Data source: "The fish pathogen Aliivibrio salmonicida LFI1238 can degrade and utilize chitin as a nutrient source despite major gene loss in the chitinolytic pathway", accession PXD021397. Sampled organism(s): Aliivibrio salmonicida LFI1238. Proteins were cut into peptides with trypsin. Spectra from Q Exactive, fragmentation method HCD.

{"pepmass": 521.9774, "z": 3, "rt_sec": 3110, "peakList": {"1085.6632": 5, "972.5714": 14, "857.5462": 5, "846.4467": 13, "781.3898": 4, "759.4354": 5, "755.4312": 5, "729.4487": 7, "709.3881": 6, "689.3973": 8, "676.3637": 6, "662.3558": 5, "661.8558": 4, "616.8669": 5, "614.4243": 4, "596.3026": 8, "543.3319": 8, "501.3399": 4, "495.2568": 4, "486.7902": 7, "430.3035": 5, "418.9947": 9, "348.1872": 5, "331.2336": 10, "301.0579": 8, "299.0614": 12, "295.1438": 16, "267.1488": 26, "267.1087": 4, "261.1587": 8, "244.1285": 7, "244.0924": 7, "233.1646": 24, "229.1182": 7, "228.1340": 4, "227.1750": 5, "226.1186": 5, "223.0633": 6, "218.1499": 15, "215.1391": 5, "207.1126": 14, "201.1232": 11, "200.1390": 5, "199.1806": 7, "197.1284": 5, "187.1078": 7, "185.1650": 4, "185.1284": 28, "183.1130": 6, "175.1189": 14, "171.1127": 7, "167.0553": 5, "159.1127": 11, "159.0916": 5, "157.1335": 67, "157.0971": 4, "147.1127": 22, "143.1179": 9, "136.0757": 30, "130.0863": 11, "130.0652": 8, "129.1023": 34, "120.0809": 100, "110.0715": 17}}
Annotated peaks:
147.1127,y1
218.1499,y2
331.2336,y3
430.3035,y4
501.3399,y5
614.4243,y6
729.4487,y7
857.5462,y8
972.5714,y9
486.7902,y9²⁺
1085.6632,y10
543.3319,y10²⁺
616.8669,y11²⁺
185.1284,b2
129.1023,y1-H2O
130.0863,y1-NH3
200.1390,y2-H2O
201.1232,y2-NH3
157.1335,a2
143.1179,internal AV-CO
171.1127,internal AV
229.1182,internal ID
233.1646,internal LF-CO
244.1285,internal DK
261.1587,internal LF
267.1488,internal FF-CO
295.1438,internal FF
120.0809,immonium F
Best candidate: ALFFIDKDLAVLAK, probability 99%
Mods: none | Chemical formula: C76H122N16O19 | Theoretical neutral mass: 1562.9072 Da | Error: +2.0 ppm | Matched intensity: 63% | Backbone bonds with an ion: 12 of 13 | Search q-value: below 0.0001 | Protein match: Ferritin (ftnA, B6EGR6) | Protein positions: 150-163 | Organism: Aliivibrio salmonicida | Measured neutral mass: 1562.910 Da